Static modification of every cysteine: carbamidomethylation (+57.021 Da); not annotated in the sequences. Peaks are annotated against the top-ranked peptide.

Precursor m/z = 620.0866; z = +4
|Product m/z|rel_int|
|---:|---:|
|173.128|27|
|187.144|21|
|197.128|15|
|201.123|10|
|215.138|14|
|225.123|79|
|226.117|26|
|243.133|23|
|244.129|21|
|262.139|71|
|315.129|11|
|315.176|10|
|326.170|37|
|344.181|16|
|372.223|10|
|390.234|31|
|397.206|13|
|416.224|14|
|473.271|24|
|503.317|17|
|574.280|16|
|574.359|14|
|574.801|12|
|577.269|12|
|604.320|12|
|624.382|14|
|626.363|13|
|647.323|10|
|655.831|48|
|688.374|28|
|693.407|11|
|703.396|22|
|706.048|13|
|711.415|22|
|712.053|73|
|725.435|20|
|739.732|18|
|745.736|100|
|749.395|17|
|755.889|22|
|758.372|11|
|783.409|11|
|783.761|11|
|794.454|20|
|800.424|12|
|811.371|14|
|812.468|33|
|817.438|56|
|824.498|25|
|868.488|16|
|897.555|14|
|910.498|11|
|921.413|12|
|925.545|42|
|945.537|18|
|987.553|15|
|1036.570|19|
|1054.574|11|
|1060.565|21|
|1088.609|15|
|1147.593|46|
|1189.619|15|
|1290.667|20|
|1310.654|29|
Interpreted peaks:
- y2, 262.139
- y3, 390.234
- y4, 503.317
- y5, 574.359
- y6, 703.396
- y7, 817.438
- y8, 945.537
- y8(2+), 473.271
- y9, 1060.565
- y10, 1147.593
- y11, 1310.654
- y11(2+), 655.831
- y13(2+), 755.889
- y16(2+), 910.498
- y18(3+), 688.374
- y19(3+), 712.053
- y20(3+), 745.736
- b2, 243.133
- b3, 344.181
- b8, 868.488
- y2-18, 244.129
- y3-18, 372.223
- y11-17(2+), 647.323
- b2-18, 225.123
- b3-18, 326.170
- b4-18, 397.206
- b10-18, 1036.570
- a2, 215.138
- internal SI-28, 173.128
- internal SI, 201.123
- internal NEA, 315.129
- internal ASR, 315.176
- internal TASR, 416.224
Sequences that fit:
#1 (ac)-SLTASRPLVSIYSDKNEALKDK - 99%
Molecular formula: C108H181N29O37; Mass error: -0.0 ppm; Explained intensity: 65%; Backbone bonds with an ion: 16 of 21; Protein: AAEL009994-PA (AaeL_AAEL009994, Q16U76); Organism: Aedes aegypti; Measured neutral mass: 2476.317 Da; Order not fixed by the main ion series: S1-L2, S5-R6, P7-L8, S10-I11, D21-K22

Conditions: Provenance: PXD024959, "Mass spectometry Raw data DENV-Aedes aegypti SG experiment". The study's record names Aedes aegypti and Dengue virus. Digestion: trypsin.